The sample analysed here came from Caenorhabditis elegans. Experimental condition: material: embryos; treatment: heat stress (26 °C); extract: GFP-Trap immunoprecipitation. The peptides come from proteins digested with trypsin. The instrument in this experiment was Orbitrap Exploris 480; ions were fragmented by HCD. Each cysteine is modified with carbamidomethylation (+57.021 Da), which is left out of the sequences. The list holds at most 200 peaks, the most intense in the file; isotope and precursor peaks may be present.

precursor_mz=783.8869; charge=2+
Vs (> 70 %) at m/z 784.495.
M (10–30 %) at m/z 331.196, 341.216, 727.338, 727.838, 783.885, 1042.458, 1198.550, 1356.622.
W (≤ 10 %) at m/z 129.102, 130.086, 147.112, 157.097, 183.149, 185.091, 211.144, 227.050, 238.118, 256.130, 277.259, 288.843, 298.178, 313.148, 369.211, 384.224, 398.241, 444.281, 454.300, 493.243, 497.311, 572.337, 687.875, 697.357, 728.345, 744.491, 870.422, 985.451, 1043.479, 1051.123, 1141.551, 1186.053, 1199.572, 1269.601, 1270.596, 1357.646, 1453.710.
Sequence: LPSAGVGDMFVCSVK (very high)
Formula: C68H111N17O21S2
Precursor mass error: +0.7 ppm
Matched intensity: 54%
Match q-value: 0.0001
Neutral mass: 1565.759 Da
Stretches of unproven order: M9-V11, C12-V14
Assigned peaks: y1-H2O = 129.102; y1-NH3 = 130.086; y1 = 147.112; GV internal = 157.097; a2 = 183.149; PS internal = 185.091; b2 = 211.144; PSA-H2O internal = 238.118; PSA internal = 256.130; b3 = 298.178; PSAG internal = 313.148; a4 = 341.216; b4 = 369.211; y4 = 493.243; b8 = 697.357; y14++ = 727.338; y14++ M+1 = 727.838; y14++ M+2 = 728.345; prec++ = 783.885; y7 = 870.422; y8 = 985.451; y9 = 1042.458; y10 = 1141.551; y11 = 1198.550; y12 = 1269.601; y12 M+1 = 1270.596; y13 = 1356.622; y14 = 1453.710